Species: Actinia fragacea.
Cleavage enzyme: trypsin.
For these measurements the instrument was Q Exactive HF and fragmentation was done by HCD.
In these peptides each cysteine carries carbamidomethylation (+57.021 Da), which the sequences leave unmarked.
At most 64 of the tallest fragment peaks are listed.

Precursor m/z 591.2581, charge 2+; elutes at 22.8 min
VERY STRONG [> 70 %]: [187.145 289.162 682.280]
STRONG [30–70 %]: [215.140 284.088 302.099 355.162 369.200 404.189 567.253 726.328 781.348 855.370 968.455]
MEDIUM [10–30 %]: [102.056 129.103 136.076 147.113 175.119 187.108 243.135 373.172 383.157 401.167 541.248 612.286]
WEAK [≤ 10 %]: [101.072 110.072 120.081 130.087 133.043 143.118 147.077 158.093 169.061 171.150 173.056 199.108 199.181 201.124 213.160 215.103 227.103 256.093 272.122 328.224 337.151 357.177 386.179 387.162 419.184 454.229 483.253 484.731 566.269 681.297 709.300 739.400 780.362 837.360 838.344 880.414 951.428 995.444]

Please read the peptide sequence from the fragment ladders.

Precursor m/z 591.2581, charge 2+, neutral mass 1180.502 Da.

The y series is read from the C-terminus and starts from water plus a proton (19.018):
y1 175.119: +156.101 = R
y? 289.162: +114.043 = tentatively N, or G + G
y? 404.189: +115.027 = tentatively D
y? 567.253: +163.064 = Y
y? 682.280: +115.027 = D
y? 781.348: +99.068 = V
y? 880.414: +99.066 = V
y? 995.444: +115.030 = D
Remaining mass between the last y ion and MH+: 186.06 = possibly W, or A + D, or E + G (order not shown)

The b ladder begins at 1.007 (a proton) and is read from the N-terminus:
b? 302.099: +301.092 = possibly D + W (order not shown)
b? 401.167: +99.068 = V

These steps get as far as [186.06 Da]DVVDY[115.027 Da][114.043 Da]R, leaving the gaps open.

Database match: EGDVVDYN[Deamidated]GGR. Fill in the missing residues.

186.06 Da is EG, whose residues add up to 186.064.
115.027 Da is N[Deamidated], whose residues add up to 115.027.
114.043 Da is GG, whose residues add up to 114.043.
The whole peptide comes to 1180.500 Da, against 1180.502 measured.

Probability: 0.99
Peaks accounted for:
175.119,y_1
289.162,y_3
404.189,y_4
567.253,y_5
682.280,y_6
781.348,y_7
880.414,y_8
995.444,y_9
302.099,b_3
401.167,b_4
158.093,y_1-17
386.179,y_4-18
387.162,y_4-17
169.061,b_2-18
284.088,b_3-18
383.157,b_4-18
102.056,a_1
373.172,a_4
173.056,internal GD
187.108,internal DV-28
215.103,internal DV
272.122,internal GDV
136.076,imm(Y)